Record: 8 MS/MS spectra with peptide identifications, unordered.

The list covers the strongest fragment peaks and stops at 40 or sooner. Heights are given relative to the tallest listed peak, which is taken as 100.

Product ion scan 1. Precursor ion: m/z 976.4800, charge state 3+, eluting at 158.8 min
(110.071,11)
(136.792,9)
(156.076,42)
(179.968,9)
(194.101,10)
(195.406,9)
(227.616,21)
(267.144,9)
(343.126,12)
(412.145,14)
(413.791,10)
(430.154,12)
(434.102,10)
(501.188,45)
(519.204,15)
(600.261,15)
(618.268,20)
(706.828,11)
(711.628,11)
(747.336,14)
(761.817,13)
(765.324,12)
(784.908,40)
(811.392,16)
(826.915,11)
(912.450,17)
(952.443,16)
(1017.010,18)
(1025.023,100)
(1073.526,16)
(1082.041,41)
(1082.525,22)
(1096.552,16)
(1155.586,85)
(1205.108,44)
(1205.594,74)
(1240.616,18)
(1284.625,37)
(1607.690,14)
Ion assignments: 156.076 y1+ | 811.392 y7+ | 912.450 y8+ | 1096.552 y10+ | 826.915 y14++ | 1025.023 y18++ | 1082.041 y19++ | 1155.586 y20++ | 1205.108 y21++ | 1240.616 y22++ | 519.204 b6+ | 618.268 b7+ | 765.324 b8+ | 706.828 b14++ | 1073.526 y19-NH3++ | 343.126 b4-H2O+ | 430.154 b5-H2O+ | 501.188 b6-H2O+ | 600.261 b7-H2O+ | 747.336 b8-H2O+ | 110.071 imm H
Sequence: SN[Deamidated]GTSAVFNPSVLHYQQALTSAQLQQH (0.90)
Cleavages seen: 11 of 26
Organism: Homo sapiens
Observed mass: 2926.418 Da

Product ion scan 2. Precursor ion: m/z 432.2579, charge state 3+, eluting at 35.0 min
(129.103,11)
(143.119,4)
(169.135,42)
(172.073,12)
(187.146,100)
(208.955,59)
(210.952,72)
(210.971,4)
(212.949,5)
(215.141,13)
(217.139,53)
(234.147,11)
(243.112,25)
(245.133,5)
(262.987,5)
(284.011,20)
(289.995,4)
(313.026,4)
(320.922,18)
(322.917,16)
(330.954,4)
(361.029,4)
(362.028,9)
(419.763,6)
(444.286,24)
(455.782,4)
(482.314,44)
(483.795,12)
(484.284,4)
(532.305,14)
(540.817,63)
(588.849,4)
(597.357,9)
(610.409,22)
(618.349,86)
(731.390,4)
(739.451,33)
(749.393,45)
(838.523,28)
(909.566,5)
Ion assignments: 482.314 y4+ | 610.409 y5+ | 739.451 y6+ | 838.523 y7+ | 419.763 y7++ | 909.566 y8+ | 483.795 y9++ | 540.817 y10++ | 597.357 y11++ | 215.141 b2+ | 532.305 y10-NH3++ | 588.849 y11-NH3++ | 187.146 a2+ | 243.112 int NGA
Sequence: TLNGAVEKPRPL (0.99)
Cleavages seen: 8 of 11
Organism: Homo sapiens
Observed mass: 1293.752 Da

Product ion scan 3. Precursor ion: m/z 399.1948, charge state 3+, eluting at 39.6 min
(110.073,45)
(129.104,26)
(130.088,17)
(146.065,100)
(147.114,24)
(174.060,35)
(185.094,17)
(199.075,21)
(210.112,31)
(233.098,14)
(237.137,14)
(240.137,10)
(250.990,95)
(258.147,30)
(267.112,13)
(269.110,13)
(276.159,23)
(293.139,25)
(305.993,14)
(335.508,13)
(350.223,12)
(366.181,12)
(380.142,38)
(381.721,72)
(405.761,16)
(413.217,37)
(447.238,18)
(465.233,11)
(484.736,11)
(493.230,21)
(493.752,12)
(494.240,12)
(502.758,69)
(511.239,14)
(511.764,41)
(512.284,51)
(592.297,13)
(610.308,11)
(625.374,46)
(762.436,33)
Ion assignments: 147.114 y1+ | 276.159 y2+ | 413.217 y3+ | 512.284 y4+ | 625.374 y5+ | 762.436 y6+ | 381.721 y6++ | 447.238 y7++ | 511.764 y8++ | 174.060 b1+ | 129.104 y1-H2O+ | 130.088 y1-NH3+ | 258.147 y2-H2O+ | 502.758 y8-H2O++ | 146.065 a1+ | 237.137 int VH | 267.112 int HE | 269.110 int MH | 350.223 int HIV | 366.181 int VHE | 511.239 int EMHI | 110.073 imm H
Sequence: [Acetyl]-MEMHIVHEK (0.99)
Cleavages seen: 8 of 8
Organism: Homo sapiens
Observed mass: 1194.563 Da

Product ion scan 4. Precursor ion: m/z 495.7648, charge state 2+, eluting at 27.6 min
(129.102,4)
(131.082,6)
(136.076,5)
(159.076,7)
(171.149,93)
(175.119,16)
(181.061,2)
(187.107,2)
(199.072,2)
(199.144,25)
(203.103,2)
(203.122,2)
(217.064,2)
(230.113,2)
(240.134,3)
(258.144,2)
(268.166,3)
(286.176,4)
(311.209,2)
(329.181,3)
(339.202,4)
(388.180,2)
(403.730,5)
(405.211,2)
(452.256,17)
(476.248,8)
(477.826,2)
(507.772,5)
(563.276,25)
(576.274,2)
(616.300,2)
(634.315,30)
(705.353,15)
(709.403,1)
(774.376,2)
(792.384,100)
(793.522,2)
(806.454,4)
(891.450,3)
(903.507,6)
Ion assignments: 175.119 y1+ | 405.211 y3+ | 476.248 y4+ | 563.276 y5+ | 634.315 y6+ | 705.353 y7+ | 792.384 y8+ | 891.450 y9+ | 199.144 b2+ | 286.176 b3+ | 388.180 y3-NH3+ | 616.300 y6-H2O+ | 774.376 y8-H2O+ | 268.166 b3-H2O+ | 339.202 b4-H2O+ | 171.149 a2+ | 131.082 int SA-CO | 159.076 int SA | 187.107 int VS | 230.113 int SAA | 240.134 int VSA-H2O | 258.144 int VSA | 329.181 int VSAA
Sequence: VVSAASATER (0.99)
Cleavages seen: 8 of 9
Organism: Homo sapiens
Observed mass: 989.515 Da

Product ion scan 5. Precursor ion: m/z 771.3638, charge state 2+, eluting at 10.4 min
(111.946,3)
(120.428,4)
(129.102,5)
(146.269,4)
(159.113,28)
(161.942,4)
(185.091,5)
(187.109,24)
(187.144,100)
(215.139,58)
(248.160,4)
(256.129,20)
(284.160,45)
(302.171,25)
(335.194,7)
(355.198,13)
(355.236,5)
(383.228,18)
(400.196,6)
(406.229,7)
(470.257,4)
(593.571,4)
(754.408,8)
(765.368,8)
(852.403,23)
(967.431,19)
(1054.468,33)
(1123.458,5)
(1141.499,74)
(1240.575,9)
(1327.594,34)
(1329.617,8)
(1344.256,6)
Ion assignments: 248.160 y2+ | 335.194 y3+ | 406.229 y4+ | 765.368 y8+ | 852.403 y9+ | 967.431 y10+ | 1054.468 y11+ | 1141.499 y12+ | 1240.575 y13+ | 1327.594 y14+ | 215.139 b2+ | 302.171 b3+ | 129.102 y1-H2O+ | 284.160 b3-H2O+ | 383.228 b4-H2O+ | 470.257 b5-H2O+ | 187.144 a2+ | 159.113 int SV-CO | 187.109 int SV
Sequence: TLSVSSDSGNSTASTK (0.99)
Cleavages seen: 10 of 15
Organism: Homo sapiens
Observed mass: 1540.713 Da

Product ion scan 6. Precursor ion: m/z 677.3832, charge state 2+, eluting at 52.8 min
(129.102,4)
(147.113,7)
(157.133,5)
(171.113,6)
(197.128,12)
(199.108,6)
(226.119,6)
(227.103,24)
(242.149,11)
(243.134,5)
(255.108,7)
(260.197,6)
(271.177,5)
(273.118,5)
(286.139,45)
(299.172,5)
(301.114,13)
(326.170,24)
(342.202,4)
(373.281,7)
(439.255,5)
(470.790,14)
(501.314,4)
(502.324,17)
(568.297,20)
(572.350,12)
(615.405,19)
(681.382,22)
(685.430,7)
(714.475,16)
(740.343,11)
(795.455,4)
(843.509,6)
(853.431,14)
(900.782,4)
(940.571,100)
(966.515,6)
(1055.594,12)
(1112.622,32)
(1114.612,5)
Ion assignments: 147.113 y1+ | 260.197 y2+ | 373.281 y3+ | 502.324 y4+ | 615.405 y5+ | 714.475 y6+ | 940.571 y8+ | 470.790 y8++ | 1055.594 y9+ | 1112.622 y10+ | 242.149 b3+ | 299.172 b4+ | 129.102 y1-H2O+ | 271.177 a4+ | 171.113 int IG | 199.108 int PE-CO | 227.103 int PE | 243.134 int LE | 286.139 int IGD | 326.170 int PEV | 342.202 int EVL | 439.255 int PEVL | 568.297 int PEVLE | 681.382 int PEVLEI
Sequence: GAIGDPEVLEILK (0.99)
Cleavages seen: 9 of 12
Organism: Homo sapiens
Observed mass: 1352.752 Da

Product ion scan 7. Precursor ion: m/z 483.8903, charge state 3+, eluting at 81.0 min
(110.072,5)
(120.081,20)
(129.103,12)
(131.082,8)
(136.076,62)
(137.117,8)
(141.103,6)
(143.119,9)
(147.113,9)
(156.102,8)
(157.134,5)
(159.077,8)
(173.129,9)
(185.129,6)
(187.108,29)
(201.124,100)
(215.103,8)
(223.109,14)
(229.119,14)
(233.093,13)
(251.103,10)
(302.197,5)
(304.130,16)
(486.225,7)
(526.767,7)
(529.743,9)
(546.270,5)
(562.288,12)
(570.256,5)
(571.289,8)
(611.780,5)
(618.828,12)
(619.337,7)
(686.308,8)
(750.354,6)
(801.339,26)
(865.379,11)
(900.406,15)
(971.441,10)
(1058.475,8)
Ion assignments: 147.113 y1+ | 571.289 y5+ | 686.308 y6+ | 801.339 y7+ | 900.406 y8+ | 971.441 y9+ | 486.225 y9++ | 1058.475 y10+ | 529.743 y10++ | 229.119 b2+ | 129.103 y1-H2O+ | 201.124 a2+ | 131.082 int SA-CO | 159.077 int SA | 187.108 int VD-CO | 215.103 int VD | 223.109 int YS-CO | 233.093 int YS-H2O | 251.103 int YS | 110.072 imm H | 136.076 imm Y
Sequence: DIYSAVDDASHEK (0.99)
Cleavages seen: 8 of 12
Organism: Homo sapiens
Observed mass: 1448.649 Da

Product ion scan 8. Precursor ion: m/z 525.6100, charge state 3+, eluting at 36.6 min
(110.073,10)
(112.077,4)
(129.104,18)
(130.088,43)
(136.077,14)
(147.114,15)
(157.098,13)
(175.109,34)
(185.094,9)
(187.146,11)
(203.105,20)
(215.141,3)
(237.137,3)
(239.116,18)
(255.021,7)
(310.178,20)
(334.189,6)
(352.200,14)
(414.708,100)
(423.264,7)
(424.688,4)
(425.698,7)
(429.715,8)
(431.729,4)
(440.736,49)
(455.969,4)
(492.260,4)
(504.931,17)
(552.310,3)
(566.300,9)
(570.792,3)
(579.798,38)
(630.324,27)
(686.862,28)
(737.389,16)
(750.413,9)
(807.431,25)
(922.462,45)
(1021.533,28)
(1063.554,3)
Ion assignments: 147.114 y1+ | 310.178 y2+ | 423.264 y3+ | 552.310 y4+ | 750.413 y6+ | 807.431 y7+ | 1021.533 y9+ | 579.798 y10++ | 630.324 y11++ | 686.862 y12++ | 737.389 y13++ | 203.105 b2+ | 922.462 b9+ | 129.104 y1-H2O+ | 130.088 y1-NH3+ | 570.792 y10-H2O++ | 185.094 b2-H2O+ | 175.109 a2+ | 187.146 int TI-CO | 215.141 int TI | 237.137 int HV | 239.116 int TH | 334.189 int ITH-H2O | 352.200 int ITH | 110.073 imm H | 136.077 imm Y
Sequence: TTITHVDGPTEIYK (0.99)
Cleavages seen: 12 of 13
Organism: Homo sapiens
Observed mass: 1573.808 Da

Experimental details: organism=Homo sapiens. Precursor fragmentation: HCD.